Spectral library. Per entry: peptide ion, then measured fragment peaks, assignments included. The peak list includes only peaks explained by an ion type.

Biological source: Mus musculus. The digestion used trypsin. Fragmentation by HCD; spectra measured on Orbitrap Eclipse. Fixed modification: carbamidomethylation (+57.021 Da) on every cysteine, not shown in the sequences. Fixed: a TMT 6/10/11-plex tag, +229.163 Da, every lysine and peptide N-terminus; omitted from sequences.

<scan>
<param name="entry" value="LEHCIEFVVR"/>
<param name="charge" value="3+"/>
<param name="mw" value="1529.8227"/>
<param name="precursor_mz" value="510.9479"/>
<mzs>110.071 120.081 133.043 158.092 175.119 219.149 230.170 243.134 247.144 249.123 257.161 274.187 277.118 305.182 315.260 343.254 373.256 376.187 385.197 390.203 403.165 444.302 472.297 506.260 520.324 581.361 609.356 631.357 649.367 762.451 922.481</mzs>
<intensities>45 5 27 5 23 5 16 7 5 6 13 5 10 18 12 25 7 5 14 6 6 21 100 5 27 19 41 8 38 21 15</intensities>
<ann>"immonium H" "immonium F" "immonium C(cam)" "y1-NH3" "y1" "int. FV-CO" "whole tag" "int. IE" "int. FV" "int. EF-CO" "y2-NH3" "y2" "int. EF" "b3++" "a1" "b1" "y3" "b4-H2O++" "b4++" "int. IEF" "int. CIE" "a2" "b2" "b6++" "y4" "a3" "b3" "y5-H2O" "y5" "y6" "y7"</ann>
</scan>
Assignment confidence: 99%

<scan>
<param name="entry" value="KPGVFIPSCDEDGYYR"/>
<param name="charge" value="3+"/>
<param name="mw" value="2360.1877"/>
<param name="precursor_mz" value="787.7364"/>
<mzs>120.081 136.076 175.119 230.170 294.218 321.156 371.255 420.789 494.323 550.865 558.267 559.433 587.428 802.335 812.574 840.569 987.638 1164.425 1261.477</mzs>
<intensities>14 23 17 100 8 9 19 38 36 10 49 9 32 12 9 13 12 14 33</intensities>
<ann>"immonium F" "immonium Y" "y1" "whole tag" "b1++" "y2-NH3" "b3++" "b4++" "b5++" "b6++" "y4" "a1" "b1" "y6" "a4" "b4" "b5" "y9" "y10"</ann>
</scan>
Assignment confidence: 99%

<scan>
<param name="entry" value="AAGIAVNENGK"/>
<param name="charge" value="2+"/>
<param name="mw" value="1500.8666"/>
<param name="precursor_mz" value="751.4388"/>
<mzs>230.170 273.212 301.207 344.249 372.244 376.275 429.265 433.297 514.354 542.349 547.340 613.386 712.454 790.424</mzs>
<intensities>100 11 8 3 4 35 11 3 5 8 3 7 2 3</intensities>
<ann>"whole tag" "a1" "b1" "a2" "b2" "y1" "b3" "y2" "a4" "b4" "y3" "b5" "b6" "y5"</ann>
</scan>
Assignment confidence: 99%

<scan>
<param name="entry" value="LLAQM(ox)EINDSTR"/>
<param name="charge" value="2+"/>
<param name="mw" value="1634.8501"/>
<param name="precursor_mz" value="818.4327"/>
<mzs>158.092 175.119 230.170 259.140 276.167 315.259 343.254 363.198 428.343 456.338 527.375 627.438 655.433 705.352 867.512</mzs>
<intensities>6 18 100 5 3 25 32 27 5 19 14 3 8 4 3</intensities>
<ann>"y1-NH3" "y1" "whole tag" "y2-NH3" "y2" "a1" "b1" "y3" "a2" "b2" "b3" "a4" "b4" "y6" "b6-CH4SO"</ann>
</scan>
Assignment confidence: 99%

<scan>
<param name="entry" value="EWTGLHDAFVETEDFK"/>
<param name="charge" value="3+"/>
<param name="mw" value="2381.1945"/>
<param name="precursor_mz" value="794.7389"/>
<mzs>110.071 120.081 230.170 359.213 376.276 523.344 534.769 570.288 703.359 788.450 816.445 868.461 997.502</mzs>
<intensities>100 19 80 14 49 29 71 29 42 23 48 13 12</intensities>
<ann>"immonium H" "immonium F" "whole tag" "b1" "y1" "y2" "b7++" "b8++" "b4" "a5" "b5" "y5" "y6"</ann>
</scan>
Assignment confidence: 99%